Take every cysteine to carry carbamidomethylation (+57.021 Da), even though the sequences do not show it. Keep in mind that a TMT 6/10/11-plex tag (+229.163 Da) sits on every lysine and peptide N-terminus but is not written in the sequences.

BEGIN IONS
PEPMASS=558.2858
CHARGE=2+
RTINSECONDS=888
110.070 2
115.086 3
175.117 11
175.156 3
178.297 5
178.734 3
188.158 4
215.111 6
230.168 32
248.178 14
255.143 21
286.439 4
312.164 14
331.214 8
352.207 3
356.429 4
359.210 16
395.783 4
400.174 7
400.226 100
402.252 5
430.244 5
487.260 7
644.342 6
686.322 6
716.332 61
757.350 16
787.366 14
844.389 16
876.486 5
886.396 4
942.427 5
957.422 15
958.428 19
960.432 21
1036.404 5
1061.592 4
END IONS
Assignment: EAGGGDAGPR (98%)
Mods: only the fixed ones; Molecular formula: C42[13C]4H75N14[15N]O17; Calculated monoisotopic mass: 1114.5570 Da; Mass error: +0.1 ppm; Share of listed intensity explained: 69%; Bond coverage: 7 of 9; Source protein: Heat shock 70 kDa protein 12A (Hspa12a, Q8K0U4); Neutral mass: 1114.557 Da
Assigned peaks:
ion	m/z
y4	400.226
b6	716.332
tag ion	230.168
y2-17	255.143
b1	359.210
y9	757.350
b8	844.389
y3-17	312.164
b7	787.366
y1	175.117
a1	331.214
b3	487.260
y8	686.322
a2	402.252
b2	430.244

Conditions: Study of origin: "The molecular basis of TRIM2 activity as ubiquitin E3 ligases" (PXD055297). The study's record names Homo sapiens and Mus musculus. Conditions of this sample: method: TMT isobaric labelling, high pH reversed-phase fractionation, nanoLC-MS/MS DDA; fraction: fraction 11. Protein cleavage by trypsin. Frag. method: HCD.